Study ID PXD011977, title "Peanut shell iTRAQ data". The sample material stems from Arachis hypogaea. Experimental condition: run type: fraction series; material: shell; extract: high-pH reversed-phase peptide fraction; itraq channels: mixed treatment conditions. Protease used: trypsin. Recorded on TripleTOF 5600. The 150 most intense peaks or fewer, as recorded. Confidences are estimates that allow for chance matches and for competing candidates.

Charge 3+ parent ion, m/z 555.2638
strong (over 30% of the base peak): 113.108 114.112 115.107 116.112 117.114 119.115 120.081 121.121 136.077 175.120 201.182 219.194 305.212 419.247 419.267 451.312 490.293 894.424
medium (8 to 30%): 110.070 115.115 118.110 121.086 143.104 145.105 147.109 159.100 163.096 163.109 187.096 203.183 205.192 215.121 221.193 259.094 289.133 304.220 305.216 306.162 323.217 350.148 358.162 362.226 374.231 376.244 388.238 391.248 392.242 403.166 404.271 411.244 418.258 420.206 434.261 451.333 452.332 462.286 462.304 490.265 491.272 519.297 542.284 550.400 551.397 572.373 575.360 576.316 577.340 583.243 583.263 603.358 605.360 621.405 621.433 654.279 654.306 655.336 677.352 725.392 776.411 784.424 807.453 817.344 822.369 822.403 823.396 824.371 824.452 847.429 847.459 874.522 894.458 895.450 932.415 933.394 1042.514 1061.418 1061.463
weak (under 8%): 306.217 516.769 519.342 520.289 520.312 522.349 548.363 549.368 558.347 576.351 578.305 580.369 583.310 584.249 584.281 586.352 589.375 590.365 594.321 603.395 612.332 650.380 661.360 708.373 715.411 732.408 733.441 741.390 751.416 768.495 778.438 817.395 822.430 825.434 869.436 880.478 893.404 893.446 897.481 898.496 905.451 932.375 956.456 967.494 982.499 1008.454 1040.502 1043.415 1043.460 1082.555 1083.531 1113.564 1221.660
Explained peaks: 175.120 is y(1) +R; 306.162 is y(2) +M; 420.206 is y(3) +N; 583.263 is y(4) +Y; 654.306 is y(5) +A; 817.344 is y(6) +Y; 932.415 is y(7) +N[Deamidated]; 1061.418 is y(8) +E; 419.247 is b(1) +[iTRAQ8plex]-N; 490.293 is b(2) +A; 603.358 is b(3) +L; 732.408 is b(4) +E; 847.459 is b(5) +N[Deamidated]; 289.133 is y(2)-NH3; 403.166 is y(3)-NH3; 1043.415 is y(8)-H2O; 586.352 is b(3)-NH3; 715.411 is b(4)-NH3; 391.248 is a(1); 462.304 is a(2); 575.360 is a(3); 358.162 is LEN[Deamidated] internal; 136.077 is Imm-Y; 305.212 is tag ion; 113.108 is reporter; 114.112 is reporter; 115.107 is reporter; 115.115 is reporter; 116.112 is reporter; 117.114 is reporter; 118.110 is reporter; 119.115 is reporter; 121.121 is reporter; 306.217 is tag ion 13C
Hits:
- [iTRAQ8plex]-NALEN[Deamidated]YAYNMR (98%)
Modifications: an iTRAQ 8-plex tag on the N-terminus and deamidation on N5
Chemical formula: C65[13C]7H110N19[15N]O23S
Theoretical neutral mass: 1662.7979 Da
Mass error: -17.0 ppm
Explained intensity: 40%
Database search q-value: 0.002
Residues whose order the peaks leave open: none